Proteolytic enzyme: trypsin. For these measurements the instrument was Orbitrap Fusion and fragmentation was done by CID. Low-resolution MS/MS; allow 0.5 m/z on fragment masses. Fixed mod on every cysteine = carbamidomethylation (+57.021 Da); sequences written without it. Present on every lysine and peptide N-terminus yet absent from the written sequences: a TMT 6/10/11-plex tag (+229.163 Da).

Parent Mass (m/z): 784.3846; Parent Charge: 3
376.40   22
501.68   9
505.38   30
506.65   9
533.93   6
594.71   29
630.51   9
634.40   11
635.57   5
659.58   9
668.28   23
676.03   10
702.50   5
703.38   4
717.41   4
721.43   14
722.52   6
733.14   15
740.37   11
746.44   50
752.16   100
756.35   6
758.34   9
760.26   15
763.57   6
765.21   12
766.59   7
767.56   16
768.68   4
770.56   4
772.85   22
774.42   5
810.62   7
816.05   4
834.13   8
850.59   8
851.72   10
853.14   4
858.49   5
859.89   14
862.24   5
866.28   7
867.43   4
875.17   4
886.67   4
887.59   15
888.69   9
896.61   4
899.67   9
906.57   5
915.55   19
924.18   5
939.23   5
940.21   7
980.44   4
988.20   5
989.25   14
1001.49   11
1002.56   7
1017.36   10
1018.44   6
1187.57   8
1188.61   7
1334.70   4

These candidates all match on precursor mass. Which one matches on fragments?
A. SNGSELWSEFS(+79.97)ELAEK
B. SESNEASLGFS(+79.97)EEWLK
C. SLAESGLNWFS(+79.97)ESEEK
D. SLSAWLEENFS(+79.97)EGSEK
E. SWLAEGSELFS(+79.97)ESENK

C (SLAESGLNWFS(+79.97)ESEEK). A count of matched b and y ions gives 5 for A, 3 for B, 16 for C, 7 for D and 6 for E.

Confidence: 0.90
Peak labels:
376.40 → y1
501.68 → b8++
505.38 → y2
533.93 → y7-H3PO4++
594.71 → b9++
630.51 → b4
634.40 → y3
635.57 → y3 isotope
668.28 → b10++
676.03 → y8++
702.50 → b11-H3PO4++
717.41 → b5
721.43 → y4
722.52 → y4 isotope
733.14 → y9++
740.37 → y10-H3PO4++
746.44 → a6
752.16 → precursor-H3PO4+++
756.35 → b6-H2O
774.42 → b6
810.62 → b13-H3PO4++
816.05 → b12++
850.59 → y5 or b13-H2O++
875.17 → b14-H3PO4++
887.59 → b7
888.69 → b7 isotope
924.18 → b14++
1001.49 → b8
1002.56 → b8 isotope
1017.36 → y6
1018.44 → y6 isotope
1187.57 → b9
1188.61 → b9 isotope
1334.70 → b10